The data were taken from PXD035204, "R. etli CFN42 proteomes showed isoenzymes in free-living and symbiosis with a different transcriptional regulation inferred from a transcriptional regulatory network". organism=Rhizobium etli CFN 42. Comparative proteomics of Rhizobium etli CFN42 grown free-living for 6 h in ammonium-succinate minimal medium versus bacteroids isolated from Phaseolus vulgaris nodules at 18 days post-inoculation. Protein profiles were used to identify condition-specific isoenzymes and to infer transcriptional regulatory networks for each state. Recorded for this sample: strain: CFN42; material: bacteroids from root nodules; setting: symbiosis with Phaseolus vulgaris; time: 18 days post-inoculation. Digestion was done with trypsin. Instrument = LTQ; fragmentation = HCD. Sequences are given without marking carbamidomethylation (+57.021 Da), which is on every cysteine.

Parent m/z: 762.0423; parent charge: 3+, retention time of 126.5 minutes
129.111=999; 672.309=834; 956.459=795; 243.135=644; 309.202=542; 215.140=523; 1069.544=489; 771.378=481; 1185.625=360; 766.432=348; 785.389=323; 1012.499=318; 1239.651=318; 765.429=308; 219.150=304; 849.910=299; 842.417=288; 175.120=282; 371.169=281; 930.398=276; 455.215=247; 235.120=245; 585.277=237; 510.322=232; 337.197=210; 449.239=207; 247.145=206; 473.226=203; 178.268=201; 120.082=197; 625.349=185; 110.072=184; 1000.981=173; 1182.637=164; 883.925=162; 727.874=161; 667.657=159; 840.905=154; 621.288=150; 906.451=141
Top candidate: IEETLEN[+0.9840]GSAGLLNAVSGTHDR
Est. probability: 0.98
Not ruled out: nothing close
Monoisotopic mass: 2283.0979 Da
Precursor error: +3.1 ppm
Intensity explained: 55%
Cleavages seen: 14 of 21
Order taken from the database: I1-E2, E3-T4, G8-A10, G18-D21
Fragment annotation: 110.072 = imm H, 175.120 = y1+, 215.140 = a2+, 243.135 = b2+, 455.215 = b4-H2O+, 473.226 = b4+, 585.277 = y5+, 672.309 = y6+, 727.874 = y15++, 771.378 = y7+, 785.389 = y16++, 840.905 = y17-H2O++, 842.417 = y8+, 849.910 = y17++, 906.451 = y18++, 956.459 = y9+, 1012.499 = y20-H2O++, 1069.544 = y10+, 1182.637 = y11+, 1239.651 = y12+